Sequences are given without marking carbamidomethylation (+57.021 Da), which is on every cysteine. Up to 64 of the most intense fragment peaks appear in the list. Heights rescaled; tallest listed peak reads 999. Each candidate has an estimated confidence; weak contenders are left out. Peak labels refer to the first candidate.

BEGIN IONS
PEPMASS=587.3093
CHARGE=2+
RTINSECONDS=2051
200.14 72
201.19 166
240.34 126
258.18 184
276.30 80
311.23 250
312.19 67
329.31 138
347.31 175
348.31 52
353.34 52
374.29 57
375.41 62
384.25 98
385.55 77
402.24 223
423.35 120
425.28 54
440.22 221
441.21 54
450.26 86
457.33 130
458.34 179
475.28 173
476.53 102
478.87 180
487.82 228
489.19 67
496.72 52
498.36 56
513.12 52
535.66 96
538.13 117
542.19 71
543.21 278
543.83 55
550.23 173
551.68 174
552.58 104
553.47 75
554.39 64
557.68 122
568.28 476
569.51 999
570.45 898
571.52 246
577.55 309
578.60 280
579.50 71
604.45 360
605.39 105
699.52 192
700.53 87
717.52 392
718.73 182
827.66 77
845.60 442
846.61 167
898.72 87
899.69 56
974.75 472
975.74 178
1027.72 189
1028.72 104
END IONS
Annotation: y2 = 276.30; y3 = 347.31; y4 = 475.28; y5 = 604.45; y6 = 717.52; y7 = 845.60; y7++ = 423.35; y8 = 974.75; y8++ = 487.82; b2 = 200.14; b3 = 329.31; b4 = 457.33; b6 = 699.52; b8 = 898.72; b9 = 1027.72; y4-NH3 = 458.34; b3-H2O = 311.23; y5 iso1 = 605.39; b6 iso1 = 700.53; y7 iso1 = 846.61; b8 iso1 = 899.69; y8 iso1 = 975.74; b9 iso1 = 1028.72
Assignment: AQEKLEQAEK
Probability correct: 0.99
Modifications: none
Explained intensity: 39%
Cleavages seen: 8 of 9
Species: Homo sapiens
Cleavage: one end was not made by the enzyme
Residues whose order the peaks leave open: A1-Q2

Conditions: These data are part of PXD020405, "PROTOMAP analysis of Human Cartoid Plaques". Species sampled: Homo sapiens. Conditions of this sample: material: carotid atherosclerotic plaque tissue; clinical group: carotid atherosclerosis; method: SDS-PAGE in-gel tryptic digest, label-free LC-MS/MS; fraction: gel band 14. Protein cleavage by trypsin. Fragmented by CID. Fragments were measured at unit resolution, so match them within 0.5 m/z.